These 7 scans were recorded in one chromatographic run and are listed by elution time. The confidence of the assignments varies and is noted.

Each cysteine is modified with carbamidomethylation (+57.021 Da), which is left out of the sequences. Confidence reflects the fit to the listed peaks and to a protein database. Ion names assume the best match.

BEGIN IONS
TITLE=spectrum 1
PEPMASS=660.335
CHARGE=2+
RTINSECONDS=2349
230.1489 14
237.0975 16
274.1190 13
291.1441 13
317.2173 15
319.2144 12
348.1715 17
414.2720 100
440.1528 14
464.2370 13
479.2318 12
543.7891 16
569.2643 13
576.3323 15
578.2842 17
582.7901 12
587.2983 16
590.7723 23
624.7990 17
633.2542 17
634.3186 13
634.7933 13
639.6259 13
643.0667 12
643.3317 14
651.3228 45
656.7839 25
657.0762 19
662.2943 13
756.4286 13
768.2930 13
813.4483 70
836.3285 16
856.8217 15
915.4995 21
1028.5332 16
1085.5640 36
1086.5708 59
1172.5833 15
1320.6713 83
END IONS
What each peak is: 317.2173 is y3 +VAK, 414.2720 is y4 +P, 756.4286 is y7 +DNI, 813.4483 is y8 +G, 1028.5332 is y11 +GGT, 1085.5640 is y12 +G, 1172.5833 is y13 +S, 578.2842 is y13-NH3²⁺, 274.1190 is b3-H2O, 651.3228 is precursor-H2O²⁺
ID: FSGGGTGDNIPVAK
Confidence in the match: high, 99%
Lower-ranked matches: none close
Formula: C57H90N16O20 | Intensity explained: 37% | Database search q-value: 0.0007

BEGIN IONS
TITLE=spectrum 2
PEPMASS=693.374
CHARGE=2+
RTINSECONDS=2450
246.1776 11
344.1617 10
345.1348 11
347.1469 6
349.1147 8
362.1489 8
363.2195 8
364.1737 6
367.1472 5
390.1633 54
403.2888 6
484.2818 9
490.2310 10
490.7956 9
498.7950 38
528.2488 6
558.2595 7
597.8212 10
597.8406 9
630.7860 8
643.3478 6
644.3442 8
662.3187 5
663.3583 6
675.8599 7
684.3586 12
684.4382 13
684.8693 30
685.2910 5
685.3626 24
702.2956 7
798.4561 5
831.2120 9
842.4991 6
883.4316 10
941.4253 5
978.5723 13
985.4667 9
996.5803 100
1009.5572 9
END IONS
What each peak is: 684.4382 is y6, 842.4991 is y8 +GT, 996.5803 is y10 +PG, 498.7950 is y10²⁺, 390.1633 is b4, 702.2956 is b8, 985.4667 is b11 +PSV, 978.5723 is y10-H2O, 597.8212 is y12-NH3²⁺, 685.2910 is b8-NH3, 684.3586 is precursor-H2O²⁺, 684.8693 is precursor-NH3²⁺
ID: SSNTPGGTPSVIIR
Confidence in the match: low, 60%
Lower-ranked matches: none close

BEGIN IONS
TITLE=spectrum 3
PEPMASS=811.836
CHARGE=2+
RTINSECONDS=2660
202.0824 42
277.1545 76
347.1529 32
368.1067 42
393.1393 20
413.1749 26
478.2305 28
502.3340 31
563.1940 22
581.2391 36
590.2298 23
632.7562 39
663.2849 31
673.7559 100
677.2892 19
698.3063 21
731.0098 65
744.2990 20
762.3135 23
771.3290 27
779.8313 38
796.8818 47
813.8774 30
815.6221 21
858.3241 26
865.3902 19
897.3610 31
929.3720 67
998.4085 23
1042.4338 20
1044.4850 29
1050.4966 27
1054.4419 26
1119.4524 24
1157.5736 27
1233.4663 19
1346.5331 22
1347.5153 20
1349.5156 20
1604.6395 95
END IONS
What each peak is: 581.2391 is y5, 744.2990 is y6 +Y, 858.3241 is y7 +N, 929.3720 is y8 +A, 1346.5331 is y13, 673.7559 is y13²⁺, 277.1545 is b2 +YL, 1042.4338 is b10, 779.8313 is precursor-CH4SO²⁺
ID: YLGGDGMANYSM[+15.9949]DGR
Confidence in the match: low, 55%
Lower-ranked matches: none close

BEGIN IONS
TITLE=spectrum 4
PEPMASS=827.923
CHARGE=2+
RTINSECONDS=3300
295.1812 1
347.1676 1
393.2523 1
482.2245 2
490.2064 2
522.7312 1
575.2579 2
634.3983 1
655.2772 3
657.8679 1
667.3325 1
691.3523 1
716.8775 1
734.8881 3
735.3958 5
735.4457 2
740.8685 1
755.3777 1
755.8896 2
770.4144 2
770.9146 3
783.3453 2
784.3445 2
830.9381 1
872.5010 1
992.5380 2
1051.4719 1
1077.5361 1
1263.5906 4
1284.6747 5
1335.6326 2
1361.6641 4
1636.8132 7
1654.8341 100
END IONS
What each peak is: 393.2523 is y3 +VFK, 634.3983 is y6 +AGL, 735.4457 is y7 +T, 872.5010 is y8 +H, 1284.6747 is y11 +HFQ, 734.8881 is y13²⁺ +PS, 770.4144 is y14²⁺ +A, 655.2772 is b6, 783.3453 is b7 +Q, 575.2579 is b11²⁺, 1361.6641 is b13 +LV, 490.2064 is b5-H2O, 1654.8341 is precursor, 735.3958 is y13²⁺ 13C, 770.9146 is y14²⁺ 13C
ID: DAPSHFQHTAGLVFK
Confidence in the match: high, 99%
Lower-ranked matches: none close
Formula: C76H111N21O21 | Intensity explained: 80% | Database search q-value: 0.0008

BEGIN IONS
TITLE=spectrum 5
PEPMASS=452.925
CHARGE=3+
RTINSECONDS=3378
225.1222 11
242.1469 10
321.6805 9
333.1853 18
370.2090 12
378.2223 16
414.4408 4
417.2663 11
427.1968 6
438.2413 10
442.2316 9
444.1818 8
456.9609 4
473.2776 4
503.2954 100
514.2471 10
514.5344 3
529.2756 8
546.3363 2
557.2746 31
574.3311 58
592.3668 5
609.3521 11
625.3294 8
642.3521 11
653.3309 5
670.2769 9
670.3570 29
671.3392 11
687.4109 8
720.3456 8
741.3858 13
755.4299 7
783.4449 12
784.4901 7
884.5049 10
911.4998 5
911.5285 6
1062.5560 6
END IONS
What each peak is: 333.1853 is y3 +ASR, 503.2954 is y5 +GI, 574.3311 is y6 +A, 687.4109 is y7 +L, 557.2746 is b5, 670.3570 is b6 +L, 783.4449 is b7 +L, 911.4998 is b9 +AG, 653.3309 is b6-NH3, 529.2756 is a5
ID: IGRN[+0.9840]DLLAGIASR
Confidence in the match: fairly high, 95%
Lower-ranked matches: none close
Formula: C57H101N19O19 | Intensity explained: 53% | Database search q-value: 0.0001

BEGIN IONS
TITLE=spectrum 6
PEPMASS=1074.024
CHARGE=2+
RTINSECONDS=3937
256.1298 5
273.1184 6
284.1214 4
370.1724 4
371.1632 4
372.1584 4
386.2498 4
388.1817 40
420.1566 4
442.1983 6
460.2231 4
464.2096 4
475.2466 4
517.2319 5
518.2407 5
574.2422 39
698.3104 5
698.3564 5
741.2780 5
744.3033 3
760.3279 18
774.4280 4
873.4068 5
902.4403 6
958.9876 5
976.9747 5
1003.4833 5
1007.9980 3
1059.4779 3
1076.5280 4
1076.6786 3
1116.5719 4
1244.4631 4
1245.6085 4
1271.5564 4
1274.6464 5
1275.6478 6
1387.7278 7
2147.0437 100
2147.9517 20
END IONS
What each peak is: 388.1817 is y4, 517.2319 is y5 +E, 574.2422 is y6 +G, 760.3279 is y7 +W, 873.4068 is y8 +I, 1245.6085 is y12, 902.4403 is b8, 1003.4833 is b9 +T, 1274.6464 is b12 +GTI, 1387.7278 is b13 +I, 1007.9980 is b19²⁺, 273.1184 is y3-H2O, 370.1724 is y4-H2O, 371.1632 is y4-NH3, 284.1214 is b3-NH3, 2147.0437 is precursor, 256.1298 is int. PGT, 1275.6478 is b12 13C
ID: DGKPVNYQTGTIIWGEPGTN
Confidence in the match: fairly high, 90%
Lower-ranked matches: none close
Formula: C95H143N25O32 | Intensity explained: 71% | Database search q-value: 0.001

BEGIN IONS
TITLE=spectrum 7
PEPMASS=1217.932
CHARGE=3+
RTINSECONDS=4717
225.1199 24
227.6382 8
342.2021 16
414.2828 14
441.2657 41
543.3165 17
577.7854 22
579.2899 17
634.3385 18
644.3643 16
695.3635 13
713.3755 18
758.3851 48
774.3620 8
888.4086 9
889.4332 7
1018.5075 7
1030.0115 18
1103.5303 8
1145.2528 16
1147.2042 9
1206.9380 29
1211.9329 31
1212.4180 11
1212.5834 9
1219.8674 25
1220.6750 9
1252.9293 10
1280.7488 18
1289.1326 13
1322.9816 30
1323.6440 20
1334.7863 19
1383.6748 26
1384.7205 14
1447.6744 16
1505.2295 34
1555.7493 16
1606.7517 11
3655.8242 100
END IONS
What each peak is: 577.7854 is y11²⁺, 634.3385 is y12²⁺ +L, 713.3755 is y14²⁺ +GT, 1030.0115 is y20²⁺, 342.2021 is b3 +VLE, 441.2657 is b4 +V, 758.3851 is b7 +TTD, 1211.9329 is precursor-NH3³⁺
ID: VLEVTTDEPGIQFYSGNFLDGTLPTPNGGTFAHR isolated at M+1
Confidence in the match: very low, 30%
Lower-ranked matches: VLEVTTDEPGIQ[+0.9840]FYSGNFLDGTLPTPNGGTFAHR - very low, 15%
Either deamidation, or the instrument picked a heavier isotope.

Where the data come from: This sample is of Flavobacterium johnsoniae origin. Recorded for this sample: medium: CYE medium. The protease used was trypsin. MS used: timsTOF Pro.